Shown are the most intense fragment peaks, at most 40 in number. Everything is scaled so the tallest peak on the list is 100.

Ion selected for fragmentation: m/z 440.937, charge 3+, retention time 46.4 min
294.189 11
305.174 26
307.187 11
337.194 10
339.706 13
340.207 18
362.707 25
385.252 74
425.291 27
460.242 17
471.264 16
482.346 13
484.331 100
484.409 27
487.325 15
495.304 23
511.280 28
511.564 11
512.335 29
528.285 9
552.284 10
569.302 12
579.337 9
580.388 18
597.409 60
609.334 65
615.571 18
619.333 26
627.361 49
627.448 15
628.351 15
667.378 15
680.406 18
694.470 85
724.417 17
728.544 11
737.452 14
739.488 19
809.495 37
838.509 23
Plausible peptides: {"RKAGVDPLVPLR": 0.90}
Mods: none | Chemical formula: C59H105N19O15 | Share of listed intensity explained: 52% | Bond coverage: 5 of 11 | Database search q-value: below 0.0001 | Organism: Homo sapiens | Order not fixed by the main ion series: R1-V5, P10-R12
Assigned peaks: 385.252: y3 | 484.331: y4 | 597.409: y5 | 694.470: y6 | 809.495: y7 | 512.335: b5 | 627.361: b6 | 724.417: b7 | 362.707: b7 2+ | 580.388: y5-NH3 | 495.304: b5-NH3 | 305.174: b6-H2O 2+

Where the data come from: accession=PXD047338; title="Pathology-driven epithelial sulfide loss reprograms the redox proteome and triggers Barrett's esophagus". The sample was sourced from Homo sapiens. The study examines protein persulfidation and total proteome changes in esophageal epithelium across healthy squamous, reflux-exposed (GERD) and metaplastic (Barrett's esophagus) tissue from patients. Experimental models altering hydrogen sulfide levels are also used. Peptides were generated by digestion with trypsin. Acquisition was done on timsTOF Pro 2.